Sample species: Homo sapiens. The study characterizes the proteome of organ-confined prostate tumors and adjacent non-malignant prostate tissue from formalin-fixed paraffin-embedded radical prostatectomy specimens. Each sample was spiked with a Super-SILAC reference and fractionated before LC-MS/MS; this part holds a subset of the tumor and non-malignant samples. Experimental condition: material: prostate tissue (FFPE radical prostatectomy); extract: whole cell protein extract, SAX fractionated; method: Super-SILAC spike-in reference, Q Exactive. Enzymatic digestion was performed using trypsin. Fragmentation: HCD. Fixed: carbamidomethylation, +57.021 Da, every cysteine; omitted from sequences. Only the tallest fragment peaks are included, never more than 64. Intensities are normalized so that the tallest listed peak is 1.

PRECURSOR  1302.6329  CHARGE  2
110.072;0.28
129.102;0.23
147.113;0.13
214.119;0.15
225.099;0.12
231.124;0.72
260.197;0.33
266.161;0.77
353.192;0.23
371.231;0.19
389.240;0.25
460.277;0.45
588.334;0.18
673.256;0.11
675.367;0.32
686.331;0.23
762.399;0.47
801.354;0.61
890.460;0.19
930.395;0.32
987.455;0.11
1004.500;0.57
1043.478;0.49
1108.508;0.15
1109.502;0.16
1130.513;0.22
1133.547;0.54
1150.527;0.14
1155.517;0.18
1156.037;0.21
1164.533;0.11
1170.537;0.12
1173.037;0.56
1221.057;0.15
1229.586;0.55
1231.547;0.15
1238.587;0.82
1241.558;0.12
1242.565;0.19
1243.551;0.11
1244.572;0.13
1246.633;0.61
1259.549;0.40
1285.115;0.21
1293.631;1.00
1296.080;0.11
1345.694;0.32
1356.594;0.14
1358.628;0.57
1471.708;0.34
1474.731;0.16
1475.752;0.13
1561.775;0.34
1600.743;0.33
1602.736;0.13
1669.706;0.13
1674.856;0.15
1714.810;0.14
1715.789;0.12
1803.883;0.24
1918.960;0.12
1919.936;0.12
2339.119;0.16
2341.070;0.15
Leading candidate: KHSGFEDELSEVLENQSSQAELK (almost certain)
PTMs: none
Calculated mass: 2603.2351 Da
Precursor mass error: +6.2 ppm
Backbone bonds with an ion: 20 of 22
From protein: Chromogranin-A (CHGA, P10645)
Protein positions: 96-118
Species: Homo sapiens
Order taken from the database: G4-E6
Identified fragments:
y1: 147.113
y2: 260.197
y3: 389.240
y4: 460.277
y5: 588.334
y6: 675.367
y7: 762.399
y8: 890.460
y9: 1004.500
y10: 1133.547
y11: 1246.633
y12: 1345.694
y13: 1474.731
y14: 1561.775
y15: 1674.856
y16: 1803.883
y21: 2339.119
y22^2: 1238.587
b2: 266.161
b3: 353.192
b6: 686.331
b7: 801.354
b8: 930.395
b9: 1043.478
b10: 1130.513
b11: 1259.549
b12: 1358.628
b13: 1471.708
b14: 1600.743
b15: 1714.810
b20^2: 1108.508
b21^2: 1173.037
b22^2: 1229.586
y1-H2O: 129.102
y3-H2O: 371.231
b11-H2O: 1241.558
b21-NH3^2: 1164.533
b22-NH3^2: 1221.057
p-H2O^2: 1293.631
HS internal: 225.099
imm H: 110.072